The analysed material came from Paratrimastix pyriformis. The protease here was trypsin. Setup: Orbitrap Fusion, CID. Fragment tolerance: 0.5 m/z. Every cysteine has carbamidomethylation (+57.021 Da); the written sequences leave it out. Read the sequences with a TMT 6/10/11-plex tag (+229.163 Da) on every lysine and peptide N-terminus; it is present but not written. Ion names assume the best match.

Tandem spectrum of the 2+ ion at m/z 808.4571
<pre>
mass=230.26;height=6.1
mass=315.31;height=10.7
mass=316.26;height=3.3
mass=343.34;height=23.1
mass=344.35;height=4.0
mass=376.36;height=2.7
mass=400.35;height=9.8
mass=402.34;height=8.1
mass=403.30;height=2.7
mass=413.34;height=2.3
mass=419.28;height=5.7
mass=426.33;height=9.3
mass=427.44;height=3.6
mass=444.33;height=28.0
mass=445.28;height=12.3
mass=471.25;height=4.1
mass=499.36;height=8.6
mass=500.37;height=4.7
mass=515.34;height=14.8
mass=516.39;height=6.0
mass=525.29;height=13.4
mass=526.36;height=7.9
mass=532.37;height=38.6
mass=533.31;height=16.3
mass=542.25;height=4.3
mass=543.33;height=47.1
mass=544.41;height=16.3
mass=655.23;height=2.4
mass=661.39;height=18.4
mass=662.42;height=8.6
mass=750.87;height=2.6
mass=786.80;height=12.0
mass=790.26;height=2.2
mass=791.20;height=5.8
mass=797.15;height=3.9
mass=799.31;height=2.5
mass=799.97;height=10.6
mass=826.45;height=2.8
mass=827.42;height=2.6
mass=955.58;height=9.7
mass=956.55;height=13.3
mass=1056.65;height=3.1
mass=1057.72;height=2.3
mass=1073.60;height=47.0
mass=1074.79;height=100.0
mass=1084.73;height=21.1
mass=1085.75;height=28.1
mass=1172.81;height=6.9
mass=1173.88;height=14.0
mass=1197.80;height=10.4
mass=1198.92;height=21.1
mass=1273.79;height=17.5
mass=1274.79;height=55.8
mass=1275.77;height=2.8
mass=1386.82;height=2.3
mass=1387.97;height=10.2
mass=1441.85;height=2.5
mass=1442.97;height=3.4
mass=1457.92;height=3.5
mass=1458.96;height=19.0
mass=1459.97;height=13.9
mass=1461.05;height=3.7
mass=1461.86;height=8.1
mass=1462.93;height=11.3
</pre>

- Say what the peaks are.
  419.28 y3, 532.37 y4, 661.39 y5, 1073.60 y8, 1273.79 y10, 343.34 b1, 444.33 b2, 543.33 b3, 826.45 b5, 955.58 b6, 1084.73 b7, 1197.80 b8, 1441.85 b10, 402.34 y3-NH3, 426.33 b2-H2O, 525.29 b3-H2O, 315.31 a1, 515.34 a3 or y4-NH3, 403.30 y3-NH3 13C, 427.44 b2-H2O 13C, 533.31 y4 13C, 544.41 b3 13C, 662.42 y5 13C

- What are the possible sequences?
  ITVPWEELPFR
Conf.: 99%

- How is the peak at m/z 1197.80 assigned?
  m/z 1197.80 represents b8, namely the first 8 residues (ITVPWEEL), charge 1+.

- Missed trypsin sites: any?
  No.

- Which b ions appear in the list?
  b1, b2, b3, b5, b6, b7, b8 and b10.

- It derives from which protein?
  G-protein-coupled receptor family protein (PAPYR_76, A0ABQ8UYM0), residues 276 to 286.